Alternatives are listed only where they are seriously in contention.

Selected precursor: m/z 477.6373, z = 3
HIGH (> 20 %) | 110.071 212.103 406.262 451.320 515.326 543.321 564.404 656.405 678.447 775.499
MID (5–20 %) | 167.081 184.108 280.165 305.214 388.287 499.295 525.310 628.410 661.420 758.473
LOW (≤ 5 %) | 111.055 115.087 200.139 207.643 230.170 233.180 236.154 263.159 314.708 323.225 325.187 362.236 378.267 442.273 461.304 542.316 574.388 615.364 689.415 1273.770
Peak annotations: 451.320 (y1+); 564.404 (y2+); 678.447 (y3+); 775.499 (y4+); 406.262 (b1+); 543.321 (b2+); 656.405 (b3+); 661.420 (y3-NH3+); 758.473 (y4-NH3+); 525.310 (b2-H2O+); 263.159 (b2-H2O++); 378.267 (a1+); 515.326 (a2+); 628.410 (a3+); 184.108 (int. PN-CO); 212.103 (int. PN); 325.187 (int. LPN); 110.071 (imm H); 305.214 (cleaved tag)
Shortlist:
- (tmtpro)-THLPNIK(tmtpro): 0.99
Formula: C53[13C]14H113N13[15N]4O16; Monoisotopic mass: 1429.8902 Da; Explained intensity: 86%; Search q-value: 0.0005; Source protein: F-box and leucine-rich repeat protein 20 (Fbxl20, A0ABK0LPF2); Residues: 419-425; Order not shown by the fragments: none

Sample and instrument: The sample analysed here came from Rattus norvegicus. Experimental condition: material: hippocampus; time: aged (70 weeks old at start); tmt mix: ethanol gavage and water gavage rats; fraction: 13. The proteins had been digested by trypsin. For these measurements the instrument was Q Exactive HF.